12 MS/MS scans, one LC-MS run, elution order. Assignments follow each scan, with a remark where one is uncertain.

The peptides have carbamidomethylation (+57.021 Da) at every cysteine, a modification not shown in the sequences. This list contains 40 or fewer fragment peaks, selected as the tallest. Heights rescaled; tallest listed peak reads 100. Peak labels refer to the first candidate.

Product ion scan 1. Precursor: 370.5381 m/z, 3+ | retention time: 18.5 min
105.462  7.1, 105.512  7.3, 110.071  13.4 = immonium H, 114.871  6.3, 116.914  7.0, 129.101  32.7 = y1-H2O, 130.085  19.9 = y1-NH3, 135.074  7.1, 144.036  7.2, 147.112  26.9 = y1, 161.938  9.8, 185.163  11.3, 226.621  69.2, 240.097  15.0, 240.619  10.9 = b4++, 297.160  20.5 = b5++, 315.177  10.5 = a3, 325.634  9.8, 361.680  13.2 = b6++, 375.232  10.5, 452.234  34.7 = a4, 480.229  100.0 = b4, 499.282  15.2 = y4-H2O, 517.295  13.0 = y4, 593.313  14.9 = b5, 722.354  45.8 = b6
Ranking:
  GREHIEQLK	0.99
PTMs: none | Molecular formula: C47H80N16O15 | Order not fixed by the main ion series: G1-H4, Q7-L8

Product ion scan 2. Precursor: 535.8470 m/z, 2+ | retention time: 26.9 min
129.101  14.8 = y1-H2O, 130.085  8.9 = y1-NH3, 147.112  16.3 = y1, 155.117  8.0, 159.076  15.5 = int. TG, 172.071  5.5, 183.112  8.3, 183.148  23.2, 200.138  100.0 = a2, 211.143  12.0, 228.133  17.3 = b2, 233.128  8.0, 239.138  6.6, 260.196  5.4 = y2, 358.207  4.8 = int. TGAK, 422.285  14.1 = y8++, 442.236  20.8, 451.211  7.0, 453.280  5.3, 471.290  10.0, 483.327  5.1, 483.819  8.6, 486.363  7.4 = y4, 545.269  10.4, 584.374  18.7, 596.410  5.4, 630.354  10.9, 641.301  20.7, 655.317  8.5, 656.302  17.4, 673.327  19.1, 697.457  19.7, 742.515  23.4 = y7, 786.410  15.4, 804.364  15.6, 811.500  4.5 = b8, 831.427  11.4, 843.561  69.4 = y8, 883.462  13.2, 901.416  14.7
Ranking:
  NITGAKLLIK	0.99
PTMs: none | Molecular formula: C49H91N13O13 | Order not fixed by the main ion series: N1-I2, G4-K6

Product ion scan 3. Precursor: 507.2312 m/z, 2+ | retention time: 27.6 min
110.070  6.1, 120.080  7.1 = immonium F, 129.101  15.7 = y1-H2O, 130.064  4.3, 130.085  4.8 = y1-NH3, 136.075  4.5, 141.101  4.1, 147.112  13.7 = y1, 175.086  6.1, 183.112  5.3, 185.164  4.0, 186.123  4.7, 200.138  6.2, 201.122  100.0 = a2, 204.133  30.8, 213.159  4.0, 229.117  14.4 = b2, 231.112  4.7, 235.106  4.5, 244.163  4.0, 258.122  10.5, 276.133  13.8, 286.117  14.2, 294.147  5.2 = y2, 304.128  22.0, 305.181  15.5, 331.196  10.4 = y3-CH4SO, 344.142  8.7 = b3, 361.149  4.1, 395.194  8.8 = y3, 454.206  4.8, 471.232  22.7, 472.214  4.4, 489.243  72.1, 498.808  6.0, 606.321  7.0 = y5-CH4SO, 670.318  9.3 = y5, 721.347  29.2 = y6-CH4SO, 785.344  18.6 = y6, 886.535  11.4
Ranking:
  DLDFQTM[+15.9949]K	0.99
PTMs: oxidation on M7 | Molecular formula: C43H68N10O16S | Order not fixed by the main ion series: D1-L2, F4-Q5

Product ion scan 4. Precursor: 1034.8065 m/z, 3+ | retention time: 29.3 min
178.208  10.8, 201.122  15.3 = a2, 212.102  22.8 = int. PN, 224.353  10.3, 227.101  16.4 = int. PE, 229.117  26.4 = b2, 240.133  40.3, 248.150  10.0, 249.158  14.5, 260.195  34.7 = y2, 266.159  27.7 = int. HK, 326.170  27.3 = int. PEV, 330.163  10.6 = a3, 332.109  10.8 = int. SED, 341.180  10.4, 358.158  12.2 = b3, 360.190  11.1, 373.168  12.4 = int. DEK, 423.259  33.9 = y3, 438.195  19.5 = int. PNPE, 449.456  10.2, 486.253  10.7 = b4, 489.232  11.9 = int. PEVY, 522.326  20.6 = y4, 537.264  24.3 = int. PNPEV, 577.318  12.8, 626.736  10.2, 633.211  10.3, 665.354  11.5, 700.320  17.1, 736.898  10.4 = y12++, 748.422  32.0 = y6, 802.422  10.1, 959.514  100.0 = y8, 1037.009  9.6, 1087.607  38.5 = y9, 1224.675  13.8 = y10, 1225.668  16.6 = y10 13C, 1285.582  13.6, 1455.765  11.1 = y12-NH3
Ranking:
  LDEKMDSM[+15.9949]M[+15.9949]SSEDVTFHKPNPEVYLK	0.35
  LDEKM[+15.9949]DSM[+15.9949]MSSEDVTFHKPNPEVYLK	0.25
  LDEKM[+15.9949]DSMM[+15.9949]SSEDVTFHKPNPEVYLK	0.25

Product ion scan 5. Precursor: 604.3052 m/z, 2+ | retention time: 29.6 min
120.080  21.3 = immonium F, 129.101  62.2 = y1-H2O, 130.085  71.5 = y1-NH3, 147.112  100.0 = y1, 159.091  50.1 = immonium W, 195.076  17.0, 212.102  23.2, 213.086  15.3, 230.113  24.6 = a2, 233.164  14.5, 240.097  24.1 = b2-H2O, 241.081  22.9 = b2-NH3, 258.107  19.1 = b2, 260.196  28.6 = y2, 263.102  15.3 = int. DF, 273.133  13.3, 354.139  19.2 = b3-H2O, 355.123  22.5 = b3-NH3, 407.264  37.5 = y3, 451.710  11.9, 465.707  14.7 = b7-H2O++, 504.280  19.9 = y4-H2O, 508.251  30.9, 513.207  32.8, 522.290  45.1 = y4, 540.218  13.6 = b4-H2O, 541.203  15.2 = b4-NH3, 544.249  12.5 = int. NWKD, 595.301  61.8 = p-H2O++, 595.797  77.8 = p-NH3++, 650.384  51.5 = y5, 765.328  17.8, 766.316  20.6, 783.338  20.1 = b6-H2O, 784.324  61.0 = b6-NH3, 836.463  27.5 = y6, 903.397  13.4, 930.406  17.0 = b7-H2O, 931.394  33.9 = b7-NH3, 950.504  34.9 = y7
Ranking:
  QENWKDFIK	0.99
PTMs: none | Molecular formula: C56H82N14O16 | Order not fixed by the main ion series: Q1-E2

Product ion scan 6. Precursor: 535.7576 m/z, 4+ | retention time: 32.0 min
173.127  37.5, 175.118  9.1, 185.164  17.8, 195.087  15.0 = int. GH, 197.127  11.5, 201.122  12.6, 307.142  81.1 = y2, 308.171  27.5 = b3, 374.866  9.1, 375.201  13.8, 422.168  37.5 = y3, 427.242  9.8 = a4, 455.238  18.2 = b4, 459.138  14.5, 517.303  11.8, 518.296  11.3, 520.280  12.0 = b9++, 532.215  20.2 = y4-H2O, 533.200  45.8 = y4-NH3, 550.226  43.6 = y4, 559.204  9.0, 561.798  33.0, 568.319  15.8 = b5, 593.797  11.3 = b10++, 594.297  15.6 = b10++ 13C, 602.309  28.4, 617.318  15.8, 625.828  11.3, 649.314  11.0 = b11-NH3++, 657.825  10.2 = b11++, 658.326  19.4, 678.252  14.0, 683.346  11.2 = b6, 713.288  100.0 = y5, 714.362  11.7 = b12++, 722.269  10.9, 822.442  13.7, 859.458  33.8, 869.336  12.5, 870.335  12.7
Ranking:
  IGHFLDKEVM[+15.9949]QLYQDCK	0.99
PTMs: oxidation on M10 | Molecular formula: C94H146N24O29S2 | Order not fixed by the main ion series: I1-H3, K7-V9, C16-K17

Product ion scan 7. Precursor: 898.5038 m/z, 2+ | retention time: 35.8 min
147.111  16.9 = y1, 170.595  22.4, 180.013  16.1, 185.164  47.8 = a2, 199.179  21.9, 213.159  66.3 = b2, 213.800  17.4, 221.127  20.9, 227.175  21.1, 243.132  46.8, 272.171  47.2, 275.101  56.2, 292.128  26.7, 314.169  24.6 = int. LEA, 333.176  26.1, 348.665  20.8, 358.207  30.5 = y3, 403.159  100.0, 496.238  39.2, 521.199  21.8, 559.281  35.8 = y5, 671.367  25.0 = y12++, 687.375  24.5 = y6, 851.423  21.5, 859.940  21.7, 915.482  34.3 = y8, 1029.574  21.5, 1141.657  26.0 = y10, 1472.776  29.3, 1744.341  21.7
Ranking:
  VLLEAEILDLKSNPNK	0.99
PTMs: none | Molecular formula: C80H138N20O26 | Order not fixed by the main ion series: V1-L2, L3-E4, A5-E6, D9-L10, S12-N13, P14-N15

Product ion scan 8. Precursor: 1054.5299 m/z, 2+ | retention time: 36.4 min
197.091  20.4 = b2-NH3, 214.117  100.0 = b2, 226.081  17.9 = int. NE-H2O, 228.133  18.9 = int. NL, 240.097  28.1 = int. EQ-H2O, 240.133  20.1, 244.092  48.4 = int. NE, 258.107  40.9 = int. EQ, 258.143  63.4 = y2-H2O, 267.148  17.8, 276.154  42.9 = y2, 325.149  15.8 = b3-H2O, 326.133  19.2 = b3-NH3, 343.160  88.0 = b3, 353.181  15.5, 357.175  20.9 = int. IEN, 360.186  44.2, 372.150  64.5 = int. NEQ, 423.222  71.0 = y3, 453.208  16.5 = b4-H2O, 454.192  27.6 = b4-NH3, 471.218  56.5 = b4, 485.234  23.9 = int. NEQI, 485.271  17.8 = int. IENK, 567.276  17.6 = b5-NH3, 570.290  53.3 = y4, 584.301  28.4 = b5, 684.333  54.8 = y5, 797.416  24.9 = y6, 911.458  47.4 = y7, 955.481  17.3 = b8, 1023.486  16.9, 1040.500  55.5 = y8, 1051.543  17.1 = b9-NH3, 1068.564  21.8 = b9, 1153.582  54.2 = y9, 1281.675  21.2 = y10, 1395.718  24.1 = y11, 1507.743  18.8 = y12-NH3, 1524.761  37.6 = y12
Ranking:
  VNEQIENKIENLNFFEK	0.99
PTMs: none | Molecular formula: C94H146N24O31 | Order not fixed by the main ion series: V1-N2, E16-K17

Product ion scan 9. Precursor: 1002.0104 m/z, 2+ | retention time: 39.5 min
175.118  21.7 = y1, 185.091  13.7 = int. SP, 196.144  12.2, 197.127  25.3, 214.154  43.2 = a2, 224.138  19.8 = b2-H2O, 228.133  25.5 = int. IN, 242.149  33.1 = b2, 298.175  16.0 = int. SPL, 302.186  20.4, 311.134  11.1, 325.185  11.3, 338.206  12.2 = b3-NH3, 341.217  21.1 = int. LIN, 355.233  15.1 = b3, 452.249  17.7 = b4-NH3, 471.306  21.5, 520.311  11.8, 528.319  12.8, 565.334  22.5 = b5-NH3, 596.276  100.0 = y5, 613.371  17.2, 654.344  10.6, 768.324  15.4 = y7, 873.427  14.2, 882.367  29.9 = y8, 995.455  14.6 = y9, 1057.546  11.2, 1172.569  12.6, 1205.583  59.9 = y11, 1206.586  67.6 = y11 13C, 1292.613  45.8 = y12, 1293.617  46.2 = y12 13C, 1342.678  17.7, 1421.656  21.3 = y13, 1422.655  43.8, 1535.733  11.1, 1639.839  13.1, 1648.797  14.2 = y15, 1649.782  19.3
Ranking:
  QLINLESPLINGDGNYSR	0.99
PTMs: none | Molecular formula: C86H139N25O30 | Order not fixed by the main ion series: Q1-L2, N4-L5, P8-L9, G12-D13, G14-S17

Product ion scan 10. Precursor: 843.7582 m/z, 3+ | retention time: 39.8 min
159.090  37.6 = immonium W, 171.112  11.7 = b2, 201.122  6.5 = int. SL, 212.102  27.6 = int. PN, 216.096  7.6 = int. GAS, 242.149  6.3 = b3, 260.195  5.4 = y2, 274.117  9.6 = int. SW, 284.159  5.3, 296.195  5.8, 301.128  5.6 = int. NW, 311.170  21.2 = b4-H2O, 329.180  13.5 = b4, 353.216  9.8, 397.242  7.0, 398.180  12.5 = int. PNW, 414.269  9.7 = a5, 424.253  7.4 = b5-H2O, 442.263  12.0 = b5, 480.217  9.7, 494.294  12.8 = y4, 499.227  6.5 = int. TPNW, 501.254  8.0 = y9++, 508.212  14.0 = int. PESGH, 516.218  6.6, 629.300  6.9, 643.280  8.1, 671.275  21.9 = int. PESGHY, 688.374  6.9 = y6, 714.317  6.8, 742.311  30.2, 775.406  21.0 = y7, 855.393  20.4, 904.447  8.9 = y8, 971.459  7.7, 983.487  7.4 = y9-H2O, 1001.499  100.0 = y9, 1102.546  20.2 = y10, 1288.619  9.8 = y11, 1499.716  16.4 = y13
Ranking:
  IGASLLSWTTPNWTPESGHYAIK	0.99
PTMs: none | Molecular formula: C117H173N29O34 | Order not fixed by the main ion series: I1-G2, L6-T10, P11-N12, G18-H19, Y20-A21, I22-K23

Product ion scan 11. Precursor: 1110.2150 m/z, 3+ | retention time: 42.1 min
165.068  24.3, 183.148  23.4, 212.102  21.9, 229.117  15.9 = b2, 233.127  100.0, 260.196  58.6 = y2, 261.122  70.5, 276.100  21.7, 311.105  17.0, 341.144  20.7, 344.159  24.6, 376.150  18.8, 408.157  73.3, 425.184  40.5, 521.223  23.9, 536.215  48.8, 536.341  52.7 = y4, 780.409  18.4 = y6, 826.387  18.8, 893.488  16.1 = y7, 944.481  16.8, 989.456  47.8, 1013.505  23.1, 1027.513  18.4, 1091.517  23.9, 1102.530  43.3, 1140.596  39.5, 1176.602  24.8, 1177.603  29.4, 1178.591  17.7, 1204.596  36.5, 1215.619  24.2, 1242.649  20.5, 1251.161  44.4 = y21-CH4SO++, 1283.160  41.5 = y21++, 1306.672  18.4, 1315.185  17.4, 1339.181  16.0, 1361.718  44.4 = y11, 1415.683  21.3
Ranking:
  LDPYM[+15.9949]QPLYDALRDM[+15.9949]IPNEKLEDYILK	0.90
PTMs: oxidation on M5 and oxidation on M15 | Molecular formula: C150H234N34O47S2 | Order not fixed by the main ion series: L1-D2, P3-Q6, P7-I16, P17-K20, E22-D23, Y24-I25, L26-K27

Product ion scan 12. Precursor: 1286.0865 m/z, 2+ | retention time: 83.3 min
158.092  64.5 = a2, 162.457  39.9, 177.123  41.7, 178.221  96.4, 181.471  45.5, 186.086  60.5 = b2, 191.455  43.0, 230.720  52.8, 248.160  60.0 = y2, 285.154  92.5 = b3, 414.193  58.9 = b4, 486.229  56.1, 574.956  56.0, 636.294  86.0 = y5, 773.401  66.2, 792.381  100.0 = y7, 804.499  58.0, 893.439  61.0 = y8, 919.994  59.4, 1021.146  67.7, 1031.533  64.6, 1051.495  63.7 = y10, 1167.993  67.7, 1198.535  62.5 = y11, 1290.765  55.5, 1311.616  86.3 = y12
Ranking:
  NAVEEDQIDFVIM[+15.9949]GTTGVSDWTK	0.90
PTMs: oxidation on M13 | Molecular formula: C111H171N27O41S | Order not fixed by the main ion series: N1-A2, E5-V11, G14-T15, G17-V18, S19-W21, T22-K23

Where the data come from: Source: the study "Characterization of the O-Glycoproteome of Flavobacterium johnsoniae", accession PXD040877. The sample analysed here came from Flavobacterium johnsoniae UW101. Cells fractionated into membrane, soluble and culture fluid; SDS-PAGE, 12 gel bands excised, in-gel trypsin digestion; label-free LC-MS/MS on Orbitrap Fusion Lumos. The sample: strain: UW101; material: soluble fraction; extract: SDS-PAGE gel bands, trypsin digest. Protease for the digest: trypsin. Spectra were acquired on Orbitrap Fusion Lumos.